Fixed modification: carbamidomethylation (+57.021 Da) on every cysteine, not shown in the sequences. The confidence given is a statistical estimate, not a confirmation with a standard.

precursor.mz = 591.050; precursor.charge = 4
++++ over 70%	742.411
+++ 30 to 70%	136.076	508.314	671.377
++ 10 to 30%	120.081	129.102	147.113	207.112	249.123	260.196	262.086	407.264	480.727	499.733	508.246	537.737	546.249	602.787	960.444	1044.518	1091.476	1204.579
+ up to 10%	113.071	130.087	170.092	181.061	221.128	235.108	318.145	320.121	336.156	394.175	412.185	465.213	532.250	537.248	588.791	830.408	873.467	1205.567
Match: NM(ox)LDKVNEMIIGGGMAYTFLK, probability 90%
Modifications: oxidation on M2; Molecular formula: C104H169N25O31S3; Matched intensity: 86%; Protein match: Phosphoglycerate kinase 2 (PGK2, P07205); Position in protein: 226-246; Protein's organism: Homo sapiens; Residues the ladder does not order: N1-M2, L3-E8, G12-M15
Identified fragments: y1 (147.113), y2 (260.196), y3 (407.264), y4 (508.314), y5 (671.377), y6 (742.411), y10 (1044.518), b2 (262.086), b8 (960.444), b8++ (480.727), b9 (1091.476), b9++ (546.249), b10 (1204.579), b10++ (602.787), y1-H2O (129.102), y1-NH3 (130.087), b9-H2O++ (537.248), b9-NH3++ (537.737), internal AY-CO (207.112), internal TF-CO (221.128), internal AY (235.108), internal TF (249.123), internal AYT-H2O (318.145), internal AYT (336.156), internal YTF-H2O (394.175), internal YTF (412.185), imm. F (120.081), imm. Y (136.076)

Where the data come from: The sample analysed here came from Homo sapiens. Digestion was done with trypsin. MS2 fragmentation method: HCD.